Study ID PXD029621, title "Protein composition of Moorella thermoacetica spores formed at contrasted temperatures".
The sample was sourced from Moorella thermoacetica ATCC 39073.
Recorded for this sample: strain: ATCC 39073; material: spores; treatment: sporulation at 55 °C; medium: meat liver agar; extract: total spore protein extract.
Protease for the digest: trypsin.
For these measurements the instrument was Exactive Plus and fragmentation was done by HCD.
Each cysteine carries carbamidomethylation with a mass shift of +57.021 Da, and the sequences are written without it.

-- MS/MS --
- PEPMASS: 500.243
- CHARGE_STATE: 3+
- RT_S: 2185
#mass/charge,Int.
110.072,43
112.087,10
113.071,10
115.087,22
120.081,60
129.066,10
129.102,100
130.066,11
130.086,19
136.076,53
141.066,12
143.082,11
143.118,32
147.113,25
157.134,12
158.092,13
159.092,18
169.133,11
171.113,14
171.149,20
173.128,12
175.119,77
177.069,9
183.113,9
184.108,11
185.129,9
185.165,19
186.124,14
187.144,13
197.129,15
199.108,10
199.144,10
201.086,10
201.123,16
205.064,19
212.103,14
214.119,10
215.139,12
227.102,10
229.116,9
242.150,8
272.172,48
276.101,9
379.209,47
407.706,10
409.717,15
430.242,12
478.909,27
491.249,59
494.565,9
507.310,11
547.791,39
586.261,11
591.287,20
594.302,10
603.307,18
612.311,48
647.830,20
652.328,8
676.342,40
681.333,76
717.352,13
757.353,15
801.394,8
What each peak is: 112.087 (imm R-17), 120.081 (imm F), 129.066 (internal GA), 136.076 (imm Y), 141.066 (b2-64), 158.092 (y1-17), 175.119 (y1), 177.069 (a2), 201.086 (internal AE), 205.064 (b2), 212.103 (b3-64), 276.101 (b3), 379.209 (y3), 409.717 (y7^2+), 478.909 (prec-64^3+), 491.249 (y8^2+), 494.565 (prec-17^3+), 547.791 (y9^2+), 591.287 (y5), 603.307 (y10-18^2+), 612.311 (y10^2+), 647.830 (y11^2+), 676.342 (y12^2+), 801.394 (y7-17)
Putative peptide: M(ox)GAEIYARPDGFR (confident, 99%)
Modified residues: oxidation on M1 | Explained intensity: 46% | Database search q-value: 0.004 | Observed mass: 1497.707 Da